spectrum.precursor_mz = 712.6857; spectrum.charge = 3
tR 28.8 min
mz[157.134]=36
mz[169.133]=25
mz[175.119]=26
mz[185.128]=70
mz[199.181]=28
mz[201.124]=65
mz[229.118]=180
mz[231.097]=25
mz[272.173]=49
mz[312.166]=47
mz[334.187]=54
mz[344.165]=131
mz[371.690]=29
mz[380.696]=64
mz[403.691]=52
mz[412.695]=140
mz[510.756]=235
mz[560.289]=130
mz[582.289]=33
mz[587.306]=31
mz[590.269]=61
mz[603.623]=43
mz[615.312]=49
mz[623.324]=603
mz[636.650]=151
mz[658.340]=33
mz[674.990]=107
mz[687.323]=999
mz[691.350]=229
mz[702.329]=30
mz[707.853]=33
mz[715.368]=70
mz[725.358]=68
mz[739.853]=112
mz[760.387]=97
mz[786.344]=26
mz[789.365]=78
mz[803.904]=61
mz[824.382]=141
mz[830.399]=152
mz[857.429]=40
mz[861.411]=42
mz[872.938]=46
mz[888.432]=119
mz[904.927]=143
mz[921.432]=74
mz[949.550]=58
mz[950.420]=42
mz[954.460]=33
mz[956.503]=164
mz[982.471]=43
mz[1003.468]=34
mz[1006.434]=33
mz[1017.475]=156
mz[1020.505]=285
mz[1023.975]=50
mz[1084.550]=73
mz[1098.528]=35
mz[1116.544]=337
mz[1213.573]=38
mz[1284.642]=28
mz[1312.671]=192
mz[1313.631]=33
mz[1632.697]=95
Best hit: IDVSDKTEEVPVHPGM(ox)NPR
Assignment confidence: 0.99
Elemental formula: C90H146N26O32S; Calculated monoisotopic mass: 2135.0317 Da; Backbone bonds with an ion: 15 of 18; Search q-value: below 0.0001; Protein's organism: Sordaria macrospora; Residues whose order the peaks leave open: T7-E8, G15-N17
Ions assigned:
y6: 687.32
y6-CH4SO: 623.32
b10: 1116.54
y9: 1020.51
y9++: 510.76
p-CH4SO+++: 691.35
b12: 1312.67
b2: 229.12
y9-CH4SO: 956.50
b9: 1017.48
y17+++: 636.65
y16++: 904.93
y7: 824.38
y7++: 412.70
y6++: 344.17
y10++: 560.29
b8: 888.43
y13++: 739.85
y18+++: 674.99
y7-CH4SO: 760.39
b13++: 725.36
a2: 201.12
y7-CH4SO++: 380.70
y5: 590.27
y14++: 803.90
internal-PVH: 334.19
y2: 272.17
y6-CH4SO++: 312.17
y16-CH4SO++: 872.94
y16+++: 603.62
y15++: 861.41
b11: 1213.57
b10-H2O: 1098.53
y9-NH3: 1003.47
y13-CH4SO++: 707.85
y17++: 954.46
b6: 658.34
b7-NH3++: 371.69
y1: 175.12
internal-TE: 231.10

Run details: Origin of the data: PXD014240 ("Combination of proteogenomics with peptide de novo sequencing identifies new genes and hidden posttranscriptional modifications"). The origin of the sample is Sordaria macrospora. Proteolysis was carried out with trypsin.